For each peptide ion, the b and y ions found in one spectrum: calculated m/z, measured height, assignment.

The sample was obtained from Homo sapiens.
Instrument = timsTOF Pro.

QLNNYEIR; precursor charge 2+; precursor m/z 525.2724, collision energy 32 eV
{288.203, 0.97} <y2>; {356.193, 0.59} <b3>; {417.246, 0.28} <y3>; {580.309, 0.84} <y4>; {694.352, 0.46} <y5>; {808.395, 1.00} <y6>; {921.479, 0.39} <y7>

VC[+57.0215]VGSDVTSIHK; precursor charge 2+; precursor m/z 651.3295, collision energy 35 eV
{397.256, 1.00} <y3>; {484.288, 0.45} <y4>; {585.336, 0.47} <y5>; {684.404, 0.48} <y6>; {799.431, 0.47} <y7>; {886.463, 0.63} <y8>; {905.403, 0.46} <b9>; {943.484, 0.85} <y9>;
{1042.553, 0.54} <y10>

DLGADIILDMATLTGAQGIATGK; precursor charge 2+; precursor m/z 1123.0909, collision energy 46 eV
{229.118, 0.66} <b2>; {357.177, 1.00} <b4>; {376.219, 0.32} <y4>; {472.204, 0.52} <b5>; {546.325, 0.54} <y6>; {585.288, 0.99} <b6>; {698.372, 0.57} <b7>; {745.420, 0.41} <y8>;
{802.442, 0.35} <y9>; {811.456, 0.55} <b8>; {903.489, 0.48} <y10>; {926.483, 0.46} <b9>; {1016.573, 0.34} <y11>; {1117.621, 0.41} <y12>; {1128.561, 0.06} <b11>; {1188.658, 0.84} <y13>;
{1434.726, 0.35} <y15>; {1547.810, 0.41} <y16>; {1571.799, 0.30} <b16>; {1660.894, 0.07} <y17>

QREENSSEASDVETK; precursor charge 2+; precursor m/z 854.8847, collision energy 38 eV
{476.271, 1.00} <y4>; {591.298, 0.69} <y5>; {749.368, 0.46} <y7>; {1233.498, 0.09} <b11>; {1461.609, 0.46} <b13>

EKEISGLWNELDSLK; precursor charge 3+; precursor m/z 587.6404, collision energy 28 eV
{258.145, 0.49} <b2>; {347.229, 0.27} <y3>; {387.187, 0.30} <b3>; {462.256, 0.70} <y4>; {575.340, 1.00} <y5>; {587.304, 0.45} <b5>; {631.325, 0.66} <y11(2+)>; {644.325, 0.58} <b6>;
{704.383, 0.59} <y6>; {757.409, 0.31} <b7>; {818.425, 0.37} <y7>; {1004.505, 0.35} <y8>

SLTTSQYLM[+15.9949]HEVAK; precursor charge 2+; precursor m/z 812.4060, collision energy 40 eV
{317.218, 0.64} <y3>; {490.251, 0.74} <b5>; {583.320, 0.85} <y5>; {730.355, 0.58} <y6>; {781.373, 0.93} <b7>; {843.439, 0.59} <y7>; {1006.503, 1.00} <y8>; {1134.561, 0.83} <y9>;
{1178.551, 0.45} <b10>; {1221.593, 0.42} <y10>; {1322.641, 0.09} <y11>; {1423.689, 0.38} <y12>

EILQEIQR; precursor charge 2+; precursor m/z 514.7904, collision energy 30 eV
{243.134, 0.26} <b2>; {303.178, 0.20} <y2>; {416.262, 0.13} <y3>; {545.304, 0.72} <y4>; {613.319, 0.30} <b5>; {673.363, 0.69} <y5>; {786.447, 1.00} <y6>; {899.531, 0.30} <y7>